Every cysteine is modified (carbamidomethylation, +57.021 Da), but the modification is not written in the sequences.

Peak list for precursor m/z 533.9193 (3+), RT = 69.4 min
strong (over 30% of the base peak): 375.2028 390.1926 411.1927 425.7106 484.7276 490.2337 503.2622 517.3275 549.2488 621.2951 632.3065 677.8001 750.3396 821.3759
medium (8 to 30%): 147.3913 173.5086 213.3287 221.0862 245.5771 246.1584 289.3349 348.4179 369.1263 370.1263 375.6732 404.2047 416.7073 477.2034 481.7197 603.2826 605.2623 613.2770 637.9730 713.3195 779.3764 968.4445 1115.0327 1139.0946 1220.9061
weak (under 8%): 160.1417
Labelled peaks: 246.1584 y2 | 375.2028 y3 | 390.1926 y6 2+ | 416.7073 y7-H2O 2+ | 425.7106 y7 2+ | 477.2034 internal-EAFE | 481.7197 y8-NH3 2+ | 490.2337 y8 2+ | 503.2622 y4 | 603.2826 b6-H2O | 621.2951 b6 | 632.3065 y5 | 750.3396 b7 | 779.3764 y6 | 821.3759 b8 | 968.4445 b9
Leading candidate: YGETGIEAFEQEAR (98%)
Theoretical neutral mass: 1598.7213 Da
Cleavages seen: 7 of 13
Protein's organism: Homo sapiens
Measured neutral mass: 1598.736 Da
Order not fixed by the main ion series: Y1-I6, A13-R14

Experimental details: Sample source (organism): Homo sapiens. Recorded for this sample: strain: HEK293F; material: purified mGlu3-beta-arrestin1-scFv30 protein complex; genotype: co-expression of FLAG-mGlu3, beta-arrestin1-scFv30 and GRK2; medium: SMM293-TII expression medium; time: 48 h post-transfection; extract: Fe-NTA phosphopeptide enrichment of tryptic digest. Peptides were produced with trypsin as the protease. Recorded with CID fragmentation (instrument: Orbitrap Fusion).